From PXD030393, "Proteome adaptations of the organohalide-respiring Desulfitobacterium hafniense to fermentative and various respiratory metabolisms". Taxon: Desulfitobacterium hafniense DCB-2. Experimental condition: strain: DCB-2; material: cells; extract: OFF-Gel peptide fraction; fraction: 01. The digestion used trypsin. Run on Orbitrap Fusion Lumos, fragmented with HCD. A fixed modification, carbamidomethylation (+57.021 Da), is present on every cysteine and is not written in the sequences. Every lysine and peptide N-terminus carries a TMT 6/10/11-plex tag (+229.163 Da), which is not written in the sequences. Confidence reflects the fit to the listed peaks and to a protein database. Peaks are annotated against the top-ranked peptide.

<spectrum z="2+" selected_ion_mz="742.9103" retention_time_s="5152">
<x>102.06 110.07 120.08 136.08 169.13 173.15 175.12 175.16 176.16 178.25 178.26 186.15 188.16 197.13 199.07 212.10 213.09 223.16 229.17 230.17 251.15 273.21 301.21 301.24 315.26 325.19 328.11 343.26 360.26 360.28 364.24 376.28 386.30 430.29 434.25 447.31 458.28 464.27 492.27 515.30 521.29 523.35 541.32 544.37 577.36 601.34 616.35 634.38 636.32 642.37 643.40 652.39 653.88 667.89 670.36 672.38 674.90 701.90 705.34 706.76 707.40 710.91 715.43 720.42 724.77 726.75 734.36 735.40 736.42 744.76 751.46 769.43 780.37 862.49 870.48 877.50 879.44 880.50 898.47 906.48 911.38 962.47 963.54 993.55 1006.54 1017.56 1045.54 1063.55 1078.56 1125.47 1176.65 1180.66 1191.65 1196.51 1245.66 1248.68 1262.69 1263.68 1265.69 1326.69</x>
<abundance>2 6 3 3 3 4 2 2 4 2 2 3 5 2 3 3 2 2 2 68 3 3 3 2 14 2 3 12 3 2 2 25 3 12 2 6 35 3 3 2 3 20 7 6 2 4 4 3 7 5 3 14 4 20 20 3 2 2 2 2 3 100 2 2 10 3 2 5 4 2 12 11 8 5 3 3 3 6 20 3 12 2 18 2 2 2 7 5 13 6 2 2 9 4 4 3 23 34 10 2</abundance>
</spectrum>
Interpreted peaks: 376.28 y1 +K, 523.35 y2 +F, 652.39 y3 +E, 751.46 y4 +V, 880.50 y5 +E, 343.26 b1 +L, 458.28 b2 +D, 734.36 b4 +M(ox)E, 962.47 b6 +VE, 634.38 y3-H2O, 862.49 y5-H2O, 963.54 y6-CH4SO, 1078.56 y7-CH4SO, 541.32 b3-CH4SO, 670.36 b4-CH4SO, 769.43 b5-CH4SO, 898.47 b6-CH4SO, 1045.54 b7-CH4SO, 315.26 a1, 430.29 a2, 710.91 parent-CH4SO++, 102.06 imm(E), 120.08 imm(F), 230.17 tag ion
First choice: LDM(ox)EVEFK - 99%
Formula: C61[13C]8H111N11[15N]2O20S; Monoisotopic mass: 1483.7998 Da; Error: +4.2 ppm; Share of listed intensity explained: 57%; From protein: Extracellular solute-binding protein family 3 (Dhaf_4550, B8FWQ3); Taxon: Desulfitobacterium hafniense